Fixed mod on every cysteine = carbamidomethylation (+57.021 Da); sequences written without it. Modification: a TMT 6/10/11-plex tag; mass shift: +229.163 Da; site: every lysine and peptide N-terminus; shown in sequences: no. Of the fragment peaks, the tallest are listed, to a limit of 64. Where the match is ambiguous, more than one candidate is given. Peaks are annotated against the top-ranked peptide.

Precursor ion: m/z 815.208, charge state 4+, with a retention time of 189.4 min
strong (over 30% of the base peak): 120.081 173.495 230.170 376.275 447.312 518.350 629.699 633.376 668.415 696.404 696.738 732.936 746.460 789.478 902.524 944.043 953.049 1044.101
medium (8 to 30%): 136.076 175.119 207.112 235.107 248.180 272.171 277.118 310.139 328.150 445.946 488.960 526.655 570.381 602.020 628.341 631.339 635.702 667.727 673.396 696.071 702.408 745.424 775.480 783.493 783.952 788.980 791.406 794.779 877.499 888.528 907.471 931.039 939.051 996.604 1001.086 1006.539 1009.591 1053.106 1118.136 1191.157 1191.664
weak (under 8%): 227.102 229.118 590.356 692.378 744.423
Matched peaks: y1 +K = 376.275; y2 +A = 447.312; y3 +A = 518.350; y4 +D = 633.376; y5 +L = 746.460; y6 +M = 877.499; y7 +E = 1006.539; b5++ = 668.415; b5+++ = 445.946; b6++ +E = 732.936; b6+++ = 488.960; b7++ +I = 789.478; b7+++ = 526.655; b9++ +PE = 902.524; b9+++ = 602.020; b10++ +T = 953.049; b10+++ = 635.702; b11++ +I = 1009.591; b11+++ = 673.396; b12++ +S = 1053.106; b12+++ = 702.408; b14++ +FE = 1191.157; b10-H2O++ = 944.043; b11-NH3++ = 1001.086; b12-H2O++ = 1044.101; b13-NH3++ = 1118.136; int SF-CO = 207.112; int PE = 227.102; int LD = 229.118; int SF = 235.107; int FE = 277.118; int PET-H2O = 310.139; int PET = 328.150; imm(F) = 120.081; cleaved tag = 230.170; b14++ iso1 = 1191.664
Interpretation: FKKEDEIPETISFEMLDAAK 99%
Modified residues: only the fixed ones | Theoretical neutral mass: 3256.8076 Da | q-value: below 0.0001 | Observed mass: 3256.803 Da

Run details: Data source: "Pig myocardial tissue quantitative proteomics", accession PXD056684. The sample originates from Sus scrofa domesticus. Digestion protease: trypsin. Spectra were acquired by HCD fragmentation; the instrument was Orbitrap Fusion.